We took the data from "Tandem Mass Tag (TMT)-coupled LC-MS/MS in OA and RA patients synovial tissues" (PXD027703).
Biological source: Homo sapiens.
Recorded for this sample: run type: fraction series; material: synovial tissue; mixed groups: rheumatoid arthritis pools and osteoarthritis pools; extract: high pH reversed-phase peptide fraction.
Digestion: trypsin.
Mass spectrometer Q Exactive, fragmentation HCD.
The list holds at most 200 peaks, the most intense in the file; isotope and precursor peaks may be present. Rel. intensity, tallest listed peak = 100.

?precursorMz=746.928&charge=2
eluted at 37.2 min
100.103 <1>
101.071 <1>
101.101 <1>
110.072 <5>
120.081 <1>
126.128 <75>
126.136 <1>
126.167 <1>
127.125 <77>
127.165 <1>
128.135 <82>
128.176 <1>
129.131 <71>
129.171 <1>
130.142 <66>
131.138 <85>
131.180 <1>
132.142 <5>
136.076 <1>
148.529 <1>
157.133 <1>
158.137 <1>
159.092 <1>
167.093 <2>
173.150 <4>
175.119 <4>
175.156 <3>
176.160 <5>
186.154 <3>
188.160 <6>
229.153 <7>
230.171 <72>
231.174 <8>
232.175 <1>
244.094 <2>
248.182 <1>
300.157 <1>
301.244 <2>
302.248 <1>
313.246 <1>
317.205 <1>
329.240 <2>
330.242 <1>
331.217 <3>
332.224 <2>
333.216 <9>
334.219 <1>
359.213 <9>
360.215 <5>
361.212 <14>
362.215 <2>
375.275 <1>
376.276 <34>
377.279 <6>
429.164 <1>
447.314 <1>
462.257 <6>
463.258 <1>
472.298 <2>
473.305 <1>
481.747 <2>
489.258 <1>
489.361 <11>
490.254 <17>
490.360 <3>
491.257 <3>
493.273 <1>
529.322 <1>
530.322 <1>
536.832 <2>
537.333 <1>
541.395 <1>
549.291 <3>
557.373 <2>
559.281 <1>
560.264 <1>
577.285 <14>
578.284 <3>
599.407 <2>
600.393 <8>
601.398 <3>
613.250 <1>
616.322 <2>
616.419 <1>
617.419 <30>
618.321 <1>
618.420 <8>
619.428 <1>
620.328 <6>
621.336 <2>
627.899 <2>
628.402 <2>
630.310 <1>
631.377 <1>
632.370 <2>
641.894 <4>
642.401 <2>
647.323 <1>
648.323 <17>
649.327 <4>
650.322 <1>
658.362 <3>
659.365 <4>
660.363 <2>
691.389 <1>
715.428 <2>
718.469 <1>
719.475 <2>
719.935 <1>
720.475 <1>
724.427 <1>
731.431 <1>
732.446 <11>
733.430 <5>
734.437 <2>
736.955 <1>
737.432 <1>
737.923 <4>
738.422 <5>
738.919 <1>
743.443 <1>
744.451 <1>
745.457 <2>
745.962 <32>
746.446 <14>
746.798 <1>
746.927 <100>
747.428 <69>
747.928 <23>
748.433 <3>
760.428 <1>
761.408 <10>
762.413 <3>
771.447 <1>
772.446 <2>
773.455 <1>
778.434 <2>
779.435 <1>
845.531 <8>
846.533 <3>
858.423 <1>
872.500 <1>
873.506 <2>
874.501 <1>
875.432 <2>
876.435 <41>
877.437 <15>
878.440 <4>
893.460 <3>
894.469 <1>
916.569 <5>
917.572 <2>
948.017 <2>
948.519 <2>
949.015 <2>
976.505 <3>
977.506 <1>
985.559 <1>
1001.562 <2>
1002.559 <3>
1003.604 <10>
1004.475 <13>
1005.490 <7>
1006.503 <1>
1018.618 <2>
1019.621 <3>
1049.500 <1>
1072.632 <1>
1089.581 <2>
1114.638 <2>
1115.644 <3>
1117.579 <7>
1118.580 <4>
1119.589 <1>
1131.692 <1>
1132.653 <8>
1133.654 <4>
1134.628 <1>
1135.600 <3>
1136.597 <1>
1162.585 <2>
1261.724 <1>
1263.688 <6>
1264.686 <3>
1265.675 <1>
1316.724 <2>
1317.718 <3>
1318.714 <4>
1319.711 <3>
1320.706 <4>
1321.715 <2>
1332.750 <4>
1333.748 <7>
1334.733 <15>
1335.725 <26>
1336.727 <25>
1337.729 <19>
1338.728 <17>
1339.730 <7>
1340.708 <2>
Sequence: (tmt)-MESALDQLK(tmt)
Confidence: 99%
PTMs: a TMT 6/10/11-plex tag on the N-terminus and a TMT 6/10/11-plex tag on K9 | Share of listed intensity explained: 72% | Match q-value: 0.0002 | Residues the ladder does not order: none
Assignments: 101.071 Q immonium; 126.128 reporter; 126.136 reporter; 127.125 reporter; 128.135 reporter; 129.131 reporter; 130.142 reporter; 131.138 reporter; 132.142 reporter+i; 230.171 whole tag; 231.174 whole tag+i; 232.175 whole tag+2i; 244.094 internal-DQ; 300.157 internal-ALD; 333.216 a1; 334.219 a1+i; 361.212 b1; 362.215 b1+i; 376.276 y1; 377.279 y1+i; 462.257 a2; 463.258 a2+i; 489.361 y2; 490.254 b2; 490.360 y2+i; 491.257 b2+i; 549.291 a3; 559.281 b3-18; 577.285 b3; 578.284 b3+i; 599.407 y3-18; 600.393 y3-17; 601.398 y3-17+i; 617.419 y3; 618.420 y3+i; 619.428 y3+2i; 620.328 a4; 621.336 a4+i; 630.310 b4-18; 648.323 b4; 649.327 b4+i; 732.446 y4; 737.923 p-18(2+); 738.422 p-18(2+)+i; 738.919 p-18(2+)+2i; 746.927 p(2+); 747.428 p(2+)+i; 747.928 p(2+)+2i; 748.433 p(2+)+3i; 761.408 b5; 762.413 b5+i; 845.531 y5; 846.533 y5+i; 858.423 b6-18; 876.435 b6; 877.437 b6+i; 878.440 b6+2i; 916.569 y6; 917.572 y6+i; 1003.604 y7; 1089.581 a8; 1114.638 y8-18; 1115.644 y8-18+i; 1117.579 b8; 1118.580 b8+i; 1119.589 b8+2i; 1132.653 y8; 1133.654 y8+i